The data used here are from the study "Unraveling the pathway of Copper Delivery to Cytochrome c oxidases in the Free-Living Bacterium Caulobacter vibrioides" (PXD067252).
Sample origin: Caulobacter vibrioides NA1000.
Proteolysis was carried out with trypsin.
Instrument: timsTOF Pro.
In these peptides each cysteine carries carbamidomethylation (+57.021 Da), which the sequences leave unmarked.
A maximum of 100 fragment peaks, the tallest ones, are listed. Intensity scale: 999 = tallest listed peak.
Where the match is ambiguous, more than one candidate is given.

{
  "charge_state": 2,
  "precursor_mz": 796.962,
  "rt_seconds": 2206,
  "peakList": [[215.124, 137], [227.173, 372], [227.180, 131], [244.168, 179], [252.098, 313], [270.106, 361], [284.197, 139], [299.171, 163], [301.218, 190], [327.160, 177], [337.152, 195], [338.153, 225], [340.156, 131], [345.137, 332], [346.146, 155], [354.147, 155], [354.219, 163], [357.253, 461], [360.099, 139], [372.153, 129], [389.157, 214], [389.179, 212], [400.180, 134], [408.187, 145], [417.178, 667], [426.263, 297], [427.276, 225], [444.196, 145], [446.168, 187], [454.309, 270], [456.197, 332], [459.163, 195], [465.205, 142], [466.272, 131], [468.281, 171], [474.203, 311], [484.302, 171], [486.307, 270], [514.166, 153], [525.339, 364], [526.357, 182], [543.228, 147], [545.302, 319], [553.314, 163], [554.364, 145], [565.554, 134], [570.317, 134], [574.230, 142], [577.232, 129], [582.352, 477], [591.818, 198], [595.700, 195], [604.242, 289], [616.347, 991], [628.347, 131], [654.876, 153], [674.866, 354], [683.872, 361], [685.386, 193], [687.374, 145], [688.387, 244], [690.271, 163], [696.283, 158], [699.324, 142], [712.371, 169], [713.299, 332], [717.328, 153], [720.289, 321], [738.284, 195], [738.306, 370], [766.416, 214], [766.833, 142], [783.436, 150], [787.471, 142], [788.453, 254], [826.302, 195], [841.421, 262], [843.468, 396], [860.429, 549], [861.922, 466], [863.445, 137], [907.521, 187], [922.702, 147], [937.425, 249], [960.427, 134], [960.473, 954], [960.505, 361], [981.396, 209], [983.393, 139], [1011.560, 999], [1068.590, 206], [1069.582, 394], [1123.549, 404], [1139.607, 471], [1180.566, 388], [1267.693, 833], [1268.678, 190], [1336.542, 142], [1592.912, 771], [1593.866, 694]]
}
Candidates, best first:
- LLVQAGPAGVAAGEIAR [very strong, 99%]
Theoretical neutral mass: 1591.9046 Da | Explained intensity: 30% | Bond coverage: 9 of 16 | From protein: ArsR-family transcriptional regulator (CCNA_01573, A0A0H3C9S5) | Taxon: Caulobacter vibrioides | Residues whose order the peaks leave open: P7-A8, G9-V10, G13-R17
Ion assignments: 1011.56 y11, 616.35 y6, 1267.69 y14, 1592.91 precursor, 582.35 b6, 1139.61 y13, 843.47 y9, 227.17 b2, 525.34 b5, 683.87 y15++, 674.87 y15-H2O++, 545.30 y5, 454.31 b4, 788.45 precursor-NH3++, 1068.59 y12, 299.17 int. VQA, 554.36 a6, 687.37 y7, 570.32 y13++